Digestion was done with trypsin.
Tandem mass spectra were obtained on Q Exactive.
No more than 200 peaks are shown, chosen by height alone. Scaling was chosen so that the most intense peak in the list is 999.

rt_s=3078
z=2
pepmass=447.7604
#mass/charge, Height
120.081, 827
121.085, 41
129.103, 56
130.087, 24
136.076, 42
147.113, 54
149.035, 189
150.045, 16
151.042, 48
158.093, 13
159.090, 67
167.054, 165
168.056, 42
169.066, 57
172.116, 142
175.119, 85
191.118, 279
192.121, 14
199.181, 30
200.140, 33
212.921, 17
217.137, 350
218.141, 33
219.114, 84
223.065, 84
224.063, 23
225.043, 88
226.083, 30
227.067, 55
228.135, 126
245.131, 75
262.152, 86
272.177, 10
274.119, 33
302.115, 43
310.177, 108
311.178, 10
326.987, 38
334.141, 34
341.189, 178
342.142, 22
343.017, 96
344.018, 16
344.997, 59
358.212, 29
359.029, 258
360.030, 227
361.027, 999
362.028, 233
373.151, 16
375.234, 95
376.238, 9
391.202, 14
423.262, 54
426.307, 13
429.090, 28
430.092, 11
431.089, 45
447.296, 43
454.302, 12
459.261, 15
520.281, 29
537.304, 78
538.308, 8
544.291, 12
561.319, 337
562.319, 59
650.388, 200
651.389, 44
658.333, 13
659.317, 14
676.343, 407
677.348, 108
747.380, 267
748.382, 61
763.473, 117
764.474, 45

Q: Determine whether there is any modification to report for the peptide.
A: Negative.

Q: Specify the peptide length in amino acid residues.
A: It has 7 residues.

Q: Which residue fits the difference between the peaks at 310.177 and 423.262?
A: Spacing 113.085 -> leucine or isoleucine (L/I), residue mass 113.084.

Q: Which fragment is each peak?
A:
  147.113 y1 +K
  310.177 y2 +Y
  423.262 y3 +L
  537.304 y4 +N
  650.388 y5 +I
  763.473 y6 +L
  245.131 b2 +ML
  129.103 y1-18
  130.087 y1-17
  520.281 y4-17
  217.137 a2
  136.076 Y immonium
  218.141 a2 iso1
  311.178 y2 iso1
  538.308 y4 iso1
  651.389 y5 iso1
  764.474 y6 iso1

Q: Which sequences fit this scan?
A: MLINLYK, probability 0.99
Probable second peptide in the scan: FADWLSR/2 at m/z 447.73, with y1 175.119, b2 219.114, y2 262.152, b3 334.141, y3 375.234, y4 561.319, y5 676.343, y6 747.380